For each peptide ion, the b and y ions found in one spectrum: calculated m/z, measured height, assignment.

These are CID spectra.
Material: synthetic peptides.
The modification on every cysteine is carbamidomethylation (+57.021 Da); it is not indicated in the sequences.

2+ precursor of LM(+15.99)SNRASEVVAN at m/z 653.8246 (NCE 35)
204.098 7 y2+
261.127 1 b2+
303.166 8 y3+
402.235 3 y4+
453.211 3 b8++
480.249 5 y9++
502.745 40 b9++
523.765 5 y10++
531.277 19 y5+
552.279 79 b10++
587.798 100 b11++
597.283 16 y11++
618.303 7 b5+
689.340 4 b6+
776.372 4 b7+
905.415 8 b8+
1004.483 37 b9+
1046.522 4 y10+
1103.551 51 b10+
1174.589 5 b11+

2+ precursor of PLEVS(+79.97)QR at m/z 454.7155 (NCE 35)
211.144 4 b2+
303.178 2 y2+
340.187 2 b3+
406.189 100 y6++
439.255 1 b4+

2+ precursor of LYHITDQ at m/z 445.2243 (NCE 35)
147.076 35 y1+
262.103 32 y2+
264.152 2 b4++
277.155 4 b2+
314.676 4 b5++
363.151 21 y3+
372.190 23 b6++
388.682 15 y6++
414.214 46 b3+
476.235 12 y4+
527.298 30 b4+
613.294 13 y5+
628.345 38 b5+
743.372 100 b6+
776.357 23 y6+